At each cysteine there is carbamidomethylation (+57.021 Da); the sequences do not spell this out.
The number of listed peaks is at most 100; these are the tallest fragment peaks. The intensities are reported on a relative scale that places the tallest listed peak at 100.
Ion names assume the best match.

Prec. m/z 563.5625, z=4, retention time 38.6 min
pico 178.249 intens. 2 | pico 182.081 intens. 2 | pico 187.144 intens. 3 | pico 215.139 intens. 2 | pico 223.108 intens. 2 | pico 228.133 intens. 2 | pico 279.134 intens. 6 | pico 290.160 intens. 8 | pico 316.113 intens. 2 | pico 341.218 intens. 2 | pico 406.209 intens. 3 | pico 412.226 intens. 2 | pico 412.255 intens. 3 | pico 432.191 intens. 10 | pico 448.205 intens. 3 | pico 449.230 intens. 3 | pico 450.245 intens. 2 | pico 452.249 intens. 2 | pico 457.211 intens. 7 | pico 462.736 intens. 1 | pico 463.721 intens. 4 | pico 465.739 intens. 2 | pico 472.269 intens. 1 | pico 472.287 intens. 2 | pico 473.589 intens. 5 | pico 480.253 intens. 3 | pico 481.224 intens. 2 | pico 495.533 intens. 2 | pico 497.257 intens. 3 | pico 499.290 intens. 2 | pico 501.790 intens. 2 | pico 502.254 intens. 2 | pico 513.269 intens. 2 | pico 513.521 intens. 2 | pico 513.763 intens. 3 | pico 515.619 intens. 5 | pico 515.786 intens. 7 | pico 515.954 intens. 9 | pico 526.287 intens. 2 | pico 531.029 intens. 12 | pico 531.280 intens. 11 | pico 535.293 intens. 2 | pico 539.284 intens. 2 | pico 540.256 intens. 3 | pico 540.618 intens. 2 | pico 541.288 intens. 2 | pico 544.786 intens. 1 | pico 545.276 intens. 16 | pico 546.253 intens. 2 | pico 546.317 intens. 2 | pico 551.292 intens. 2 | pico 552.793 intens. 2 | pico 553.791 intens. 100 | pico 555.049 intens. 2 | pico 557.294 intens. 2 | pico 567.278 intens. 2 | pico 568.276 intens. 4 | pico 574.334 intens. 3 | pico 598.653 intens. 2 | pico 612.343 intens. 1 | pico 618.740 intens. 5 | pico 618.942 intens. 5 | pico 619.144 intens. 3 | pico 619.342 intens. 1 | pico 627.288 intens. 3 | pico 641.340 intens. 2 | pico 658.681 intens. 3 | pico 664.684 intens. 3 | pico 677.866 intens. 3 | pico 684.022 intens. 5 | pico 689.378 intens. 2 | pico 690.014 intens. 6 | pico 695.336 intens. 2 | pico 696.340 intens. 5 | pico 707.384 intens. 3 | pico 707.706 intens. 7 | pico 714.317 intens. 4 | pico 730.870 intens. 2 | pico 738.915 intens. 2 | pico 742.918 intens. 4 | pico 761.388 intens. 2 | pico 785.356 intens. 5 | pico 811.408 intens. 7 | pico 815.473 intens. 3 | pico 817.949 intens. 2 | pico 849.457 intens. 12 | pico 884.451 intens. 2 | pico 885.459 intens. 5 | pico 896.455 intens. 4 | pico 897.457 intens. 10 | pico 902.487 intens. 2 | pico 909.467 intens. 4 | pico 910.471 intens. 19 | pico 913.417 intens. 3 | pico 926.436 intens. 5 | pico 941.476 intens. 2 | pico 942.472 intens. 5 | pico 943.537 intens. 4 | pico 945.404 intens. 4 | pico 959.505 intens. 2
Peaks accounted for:
  574.33 y10++
  689.38 y12++
  738.92 y13++
  817.95 y15++
  546.32 b4+
  552.79 b10++
  677.87 b12++
  452.25 b12+++
  540.62 b14+++
  664.68 b18+++
  707.38 b19+++
Leading candidate: RNFKASAVTELHHQLTASKL (strong)
PTMs: none; Molecular formula: C99H163N31O29; Mass error: -1.1 ppm; Bonds covered: 9 of 19; Source protein: Fe-assimilating protein 1 (h43, Q9LD42); Position in protein: 297-316; Species: Chlamydomonas reinhardtii; Measured neutral mass: 2250.221 Da; Order taken from the database: R1-K4, S6-A7, T9-E10, L11-H12, H13-Q14, L15-S18

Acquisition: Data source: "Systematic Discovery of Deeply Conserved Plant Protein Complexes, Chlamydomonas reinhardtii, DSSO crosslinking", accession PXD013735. Sample from Chlamydomonas reinhardtii. The sample: run type: fraction series; strain: UTEX 90; material: whole-cell native extract; treatment: DSSO crosslinking (0.5 mM, 1 hour); extract: size exclusion chromatography fraction of native extract; fraction: SEC fraction 15. Protease used: chymotrypsin. Peptides were fragmented with CID and the spectra were recorded on Orbitrap Fusion Lumos.